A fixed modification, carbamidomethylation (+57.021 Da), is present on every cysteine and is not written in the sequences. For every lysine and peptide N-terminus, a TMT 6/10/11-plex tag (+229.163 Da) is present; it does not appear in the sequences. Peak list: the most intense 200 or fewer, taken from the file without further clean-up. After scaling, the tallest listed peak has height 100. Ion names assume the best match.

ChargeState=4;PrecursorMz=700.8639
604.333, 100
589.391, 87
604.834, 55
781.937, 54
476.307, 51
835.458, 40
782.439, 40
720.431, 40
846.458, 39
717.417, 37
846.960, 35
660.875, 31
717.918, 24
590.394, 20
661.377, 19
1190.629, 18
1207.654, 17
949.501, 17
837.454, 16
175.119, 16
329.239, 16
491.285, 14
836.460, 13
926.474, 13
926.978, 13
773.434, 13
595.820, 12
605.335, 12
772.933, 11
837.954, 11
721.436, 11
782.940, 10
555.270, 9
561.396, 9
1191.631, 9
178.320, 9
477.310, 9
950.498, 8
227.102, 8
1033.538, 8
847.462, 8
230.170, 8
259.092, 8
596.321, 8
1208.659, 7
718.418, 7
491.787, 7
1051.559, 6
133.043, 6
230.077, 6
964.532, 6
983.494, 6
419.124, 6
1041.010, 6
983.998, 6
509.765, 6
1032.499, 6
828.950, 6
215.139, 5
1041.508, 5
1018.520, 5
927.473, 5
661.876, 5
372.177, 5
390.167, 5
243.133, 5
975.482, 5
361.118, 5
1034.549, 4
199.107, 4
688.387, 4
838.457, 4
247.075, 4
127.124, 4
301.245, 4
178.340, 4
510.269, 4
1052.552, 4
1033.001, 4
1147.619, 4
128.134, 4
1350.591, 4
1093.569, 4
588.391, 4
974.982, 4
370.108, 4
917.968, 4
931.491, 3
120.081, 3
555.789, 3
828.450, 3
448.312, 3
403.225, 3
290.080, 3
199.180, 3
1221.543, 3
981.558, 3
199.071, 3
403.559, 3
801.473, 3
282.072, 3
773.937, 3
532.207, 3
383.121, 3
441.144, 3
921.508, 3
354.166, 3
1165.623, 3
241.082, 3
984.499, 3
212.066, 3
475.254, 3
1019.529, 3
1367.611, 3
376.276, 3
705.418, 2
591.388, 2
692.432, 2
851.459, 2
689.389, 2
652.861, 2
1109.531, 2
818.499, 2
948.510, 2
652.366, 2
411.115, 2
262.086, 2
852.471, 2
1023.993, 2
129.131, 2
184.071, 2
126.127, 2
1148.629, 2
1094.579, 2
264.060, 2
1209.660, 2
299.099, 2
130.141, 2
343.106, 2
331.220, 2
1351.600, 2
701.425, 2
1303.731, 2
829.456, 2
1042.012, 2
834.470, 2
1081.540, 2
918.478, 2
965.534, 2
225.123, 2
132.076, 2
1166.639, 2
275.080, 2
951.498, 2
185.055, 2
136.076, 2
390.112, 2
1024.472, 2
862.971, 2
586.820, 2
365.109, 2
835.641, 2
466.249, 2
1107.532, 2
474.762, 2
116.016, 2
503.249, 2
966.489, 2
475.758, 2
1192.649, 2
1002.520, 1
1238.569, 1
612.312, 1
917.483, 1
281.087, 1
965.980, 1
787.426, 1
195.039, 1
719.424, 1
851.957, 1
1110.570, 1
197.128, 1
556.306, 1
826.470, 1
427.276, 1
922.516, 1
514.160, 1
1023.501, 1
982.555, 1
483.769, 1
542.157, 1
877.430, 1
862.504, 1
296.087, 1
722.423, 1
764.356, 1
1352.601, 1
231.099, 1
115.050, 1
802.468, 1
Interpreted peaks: 705.418: y6, 818.499: y7, 981.558: y8, 491.285: y8++, 1207.654: y10, 604.333: y10++, 660.875: y11++, 717.417: y12++, 781.937: y13++, 846.458: y14++, 926.474: y15++, 983.494: y16++, 1041.010: y17++, 329.239: b1, 476.307: b2, 589.391: b3, 720.431: b4, 835.458: b5, 949.501: b6, 1109.531: b7, 1238.569: b8, 1367.611: b9, 427.276: y4-NH3, 688.387: y6-NH3, 801.473: y7-NH3, 964.532: y8-NH3, 1093.569: y9-NH3, 1190.629: y10-NH3, 595.820: y10-NH3++, 1303.731: y11-NH3, 652.366: y11-NH3++, 772.933: y13-H2O++, 773.434: y13-NH3++, 837.454: y14-H2O++, 917.483: y15-H2O++, 917.968: y15-NH3++, 974.982: y16-NH3++, 1032.499: y17-NH3++, 931.491: b6-H2O, 1221.543: b8-NH3, 1350.591: b9-NH3, 301.245: a1, 448.312: a2, 561.396: a3, 921.508: a6, 1081.540: a7, 199.107: PE-CO internal, 215.139: EL-CO internal, 225.123: EL-H2O internal, 227.102: PE internal, 230.077: DN internal, 231.099: EE-CO internal, 241.082: EE-H2O internal, 243.133: EL internal, 247.075: MD internal, 259.092: EE internal, 262.086: CE-CO internal, 275.080: NC internal, 290.080: CE internal, 354.166: EEL-H2O internal, 361.118: MDN internal, 372.177: EEL internal, 390.112: DNC internal, 390.167: PEY internal, 419.124: CEE internal, 532.207: CEEL internal, 120.081: imm(F), 133.043: imm(C(cam)), 136.076: imm(Y), 230.170: intact tag, 126.127: reporter, 127.124: reporter, 128.134: reporter, 129.131: reporter, 130.141: reporter, 477.310: b2 13C, 491.787: y8++ 13C, 590.394: b3 13C, 596.321: y10-NH3++ 13C, 604.834: y10++ 13C, 605.335: y10++ 13C2, 661.377: y11++ 13C, 661.876: y11++ 13C2, 689.389: y6-NH3 13C, 717.918: y12++ 13C, 718.418: y12++ 13C2, 721.436: b4 13C, 773.937: y13-NH3++ 13C, 782.439: y13++ 13C, 782.940: y13++ 13C2, 836.460: b5 13C, 837.954: y14-H2O++ 13C, 838.457: y14-H2O++ 13C2, 846.960: y14++ 13C, 847.462: y14++ 13C2, 918.478: y15-NH3++ 13C, 922.516: a6 13C, 926.978: y15++ 13C, 927.473: y15++ 13C2, 950.498: b6 13C, 951.498: b6 13C2, 965.534: y8-NH3 13C, 975.482: y16-NH3++ 13C, 982.555: y8 13C, 983.998: y16++ 13C, 984.499: y16++ 13C2, 1033.001: y17-NH3++ 13C, 1041.508: y17++ 13C, 1042.012: y17++ 13C2, 1094.579: y9-NH3 13C, 1191.631: y10-NH3 13C, 1208.659: y10 13C, 1209.660: y10 13C2, 1351.600: b9-NH3 13C, 1352.601: b9-NH3 13C2
Leading candidate: VFIMDNCEELIPEYLNFIRGV, confident
Modified residues: only the fixed ones | Molecular formula: C125[13C]4H199N28[15N]O36S2 | Precursor error: +3.1 ppm | Intensity explained: 84% | Bond coverage: 14 of 20 | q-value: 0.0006 | From protein: Heat shock protein HSP 90-alpha (HSP90AA1, P07900) | Residues: 368-388 | Observed mass: 2799.426 Da | Termini: one end was not made by the enzyme | Stretches of unproven order: P12-E13, N16-V21

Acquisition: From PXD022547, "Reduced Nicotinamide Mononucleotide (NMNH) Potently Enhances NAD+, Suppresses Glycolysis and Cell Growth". The analysed material came from Homo sapiens. Recorded for this sample: material: cultured cells. Peptides were generated by digestion with trypsin. Spectra were acquired by HCD fragmentation; the instrument was Orbitrap Fusion Lumos.